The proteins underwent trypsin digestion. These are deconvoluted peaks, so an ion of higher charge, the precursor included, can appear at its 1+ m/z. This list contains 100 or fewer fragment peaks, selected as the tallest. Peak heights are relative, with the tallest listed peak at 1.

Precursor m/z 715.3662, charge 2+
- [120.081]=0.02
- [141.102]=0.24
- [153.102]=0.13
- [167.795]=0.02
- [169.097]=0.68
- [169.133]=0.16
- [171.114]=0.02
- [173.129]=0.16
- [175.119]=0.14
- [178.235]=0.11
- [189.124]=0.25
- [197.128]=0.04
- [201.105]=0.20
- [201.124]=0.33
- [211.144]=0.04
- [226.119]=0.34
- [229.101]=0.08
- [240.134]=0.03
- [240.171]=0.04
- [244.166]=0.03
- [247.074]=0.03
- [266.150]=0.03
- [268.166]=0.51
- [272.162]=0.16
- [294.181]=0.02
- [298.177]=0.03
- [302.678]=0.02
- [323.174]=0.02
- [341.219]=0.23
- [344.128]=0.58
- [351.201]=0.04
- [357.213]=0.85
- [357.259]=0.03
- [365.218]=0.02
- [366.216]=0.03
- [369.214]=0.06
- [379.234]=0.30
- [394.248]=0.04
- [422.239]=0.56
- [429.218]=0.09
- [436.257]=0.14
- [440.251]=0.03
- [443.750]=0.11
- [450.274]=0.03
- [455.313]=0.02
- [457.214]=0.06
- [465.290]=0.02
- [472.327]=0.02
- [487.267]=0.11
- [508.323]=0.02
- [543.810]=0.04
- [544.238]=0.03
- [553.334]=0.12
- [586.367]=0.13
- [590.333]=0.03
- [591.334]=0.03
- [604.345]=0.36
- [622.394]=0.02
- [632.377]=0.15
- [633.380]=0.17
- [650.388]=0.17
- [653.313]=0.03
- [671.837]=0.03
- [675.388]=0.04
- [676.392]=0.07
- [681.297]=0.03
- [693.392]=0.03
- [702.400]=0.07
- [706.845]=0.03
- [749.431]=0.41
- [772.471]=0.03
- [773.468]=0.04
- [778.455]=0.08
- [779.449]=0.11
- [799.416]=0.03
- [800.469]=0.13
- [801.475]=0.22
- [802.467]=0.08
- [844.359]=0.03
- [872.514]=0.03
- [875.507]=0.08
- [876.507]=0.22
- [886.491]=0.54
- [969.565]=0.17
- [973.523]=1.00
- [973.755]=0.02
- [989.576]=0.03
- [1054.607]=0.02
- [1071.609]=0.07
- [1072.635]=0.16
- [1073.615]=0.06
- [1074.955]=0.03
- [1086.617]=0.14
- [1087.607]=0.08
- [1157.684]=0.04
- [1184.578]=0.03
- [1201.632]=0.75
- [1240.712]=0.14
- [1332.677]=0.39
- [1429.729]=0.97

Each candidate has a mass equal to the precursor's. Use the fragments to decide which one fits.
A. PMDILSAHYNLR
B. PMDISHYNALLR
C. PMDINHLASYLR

PMDISHYNALLR, labeled B. For the b and y ions, the match counts are 10 for A, 18 for B and 10 for C.

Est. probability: 0.99
Interpreted peaks: y8 at 973.523, p at 1429.729, y10 at 1201.632, b3 at 344.128, y7 at 886.491, y6 at 749.431, y11 at 1332.677, a2 at 201.105, y9 at 1086.617, y1 at 175.119, y5 at 586.367, y8²⁺ at 487.267, y7²⁺ at 443.750, a4 at 429.218, b2 at 229.101, b4 at 457.214, y9²⁺ at 543.810, b6 at 681.297, b5 at 544.238, a6 at 653.313, p-NH3²⁺ at 706.845, b7 at 844.359, y4 at 472.327